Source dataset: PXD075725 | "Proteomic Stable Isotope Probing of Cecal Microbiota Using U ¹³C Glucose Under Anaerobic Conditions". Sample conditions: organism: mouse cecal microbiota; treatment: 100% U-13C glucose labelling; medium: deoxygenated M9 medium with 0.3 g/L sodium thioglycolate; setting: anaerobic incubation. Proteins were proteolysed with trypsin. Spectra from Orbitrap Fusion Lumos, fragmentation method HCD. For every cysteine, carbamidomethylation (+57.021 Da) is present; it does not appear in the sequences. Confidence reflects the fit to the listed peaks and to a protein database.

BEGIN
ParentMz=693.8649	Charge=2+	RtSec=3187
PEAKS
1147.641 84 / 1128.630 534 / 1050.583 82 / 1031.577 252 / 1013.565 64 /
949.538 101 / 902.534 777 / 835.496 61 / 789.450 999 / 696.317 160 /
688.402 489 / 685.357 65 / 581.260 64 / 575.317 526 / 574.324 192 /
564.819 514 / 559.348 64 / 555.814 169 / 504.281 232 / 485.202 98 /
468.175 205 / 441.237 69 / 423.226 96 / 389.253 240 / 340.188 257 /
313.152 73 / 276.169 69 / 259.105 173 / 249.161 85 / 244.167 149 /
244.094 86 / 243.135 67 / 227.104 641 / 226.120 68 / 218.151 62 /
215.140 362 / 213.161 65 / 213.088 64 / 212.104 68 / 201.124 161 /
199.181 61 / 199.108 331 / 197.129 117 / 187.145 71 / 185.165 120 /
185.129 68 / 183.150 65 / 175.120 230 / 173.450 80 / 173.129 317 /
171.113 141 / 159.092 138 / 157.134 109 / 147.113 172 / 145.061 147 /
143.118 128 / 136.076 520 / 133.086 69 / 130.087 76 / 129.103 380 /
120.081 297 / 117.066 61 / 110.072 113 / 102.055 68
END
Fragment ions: 789.450 is y_7, 902.534 is y_8, 227.104 is int. PE, 1128.630 is y_10, 575.317 is y_5, 564.819 is y_10++, 688.402 is y_6, 215.140 is int. LT, 199.108 is int. PE-CO, 340.188 is int. PEL, 1031.577 is y_9, 389.253 is y_3, 504.281 is y_4, 175.120 is y_1, 468.175 is b_5-NH3, 259.105 is b_3, 555.814 is y_10-H2O++, 145.061 is b_2, 197.129 is int. LT-H2O, 157.134 is int. LA-CO, 485.202 is b_5, 187.145 is int. LT-CO, 441.237 is int. PELT, 276.169 is y_2, 185.129 is int. LA, 102.055 is Imm-E, 212.104 is int. NP, 243.135 is int. EL, 685.357 is parent-NH3++, 1013.565 is y_9-H2O, 581.260 is b_6-NH3, 117.066 is a_2
Ranked matches:
#1 SGNPELTLADLTR	secure
Modified residues: none
Chemical formula: C58H99N17O22
Observed mass: 1385.715 Da